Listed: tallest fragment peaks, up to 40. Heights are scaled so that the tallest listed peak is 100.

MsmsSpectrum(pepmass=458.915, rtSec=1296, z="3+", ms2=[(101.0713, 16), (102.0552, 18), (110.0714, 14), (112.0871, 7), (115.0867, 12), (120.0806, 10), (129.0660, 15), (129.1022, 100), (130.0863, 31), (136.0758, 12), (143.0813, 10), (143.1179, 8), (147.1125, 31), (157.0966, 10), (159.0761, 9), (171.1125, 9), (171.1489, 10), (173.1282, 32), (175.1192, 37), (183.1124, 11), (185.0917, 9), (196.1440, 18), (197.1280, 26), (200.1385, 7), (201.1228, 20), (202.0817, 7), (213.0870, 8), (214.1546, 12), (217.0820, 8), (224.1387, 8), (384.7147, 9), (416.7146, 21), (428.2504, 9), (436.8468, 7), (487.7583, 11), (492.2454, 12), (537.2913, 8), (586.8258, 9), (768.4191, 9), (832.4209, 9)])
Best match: QIVTTPDKPTM(+15.99)K (0.90)
Formula: C59H103N15O20S | Calculated monoisotopic mass: 1373.7225 Da | Matched intensity: 41% | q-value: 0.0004 | Protein match: Aquaporin (PANT1444_LOCUS8404, A0A7S0HIL8) | Position in protein: 20-31 | Species: Phaeocystis antarctica | Measured neutral mass: 1373.723 Da | Stretches of unproven order: Q1-T5, P6-K8, P9-M11
Fragment ions:
ion	m/z
y1	147.11
y4	492.25
y7	832.42
y7^2	416.71
y1-H2O	129.10
y1-NH3	130.09
y4-CH4SO	428.25
y7-CH4SO^2	384.71
b2-H2O	224.14
a1	101.07
a2	214.15

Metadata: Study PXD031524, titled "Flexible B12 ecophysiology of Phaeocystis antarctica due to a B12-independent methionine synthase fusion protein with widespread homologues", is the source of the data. The material is from Phaeocystis antarctica. Cleaved with trypsin. Instrument for these spectra: Q Exactive.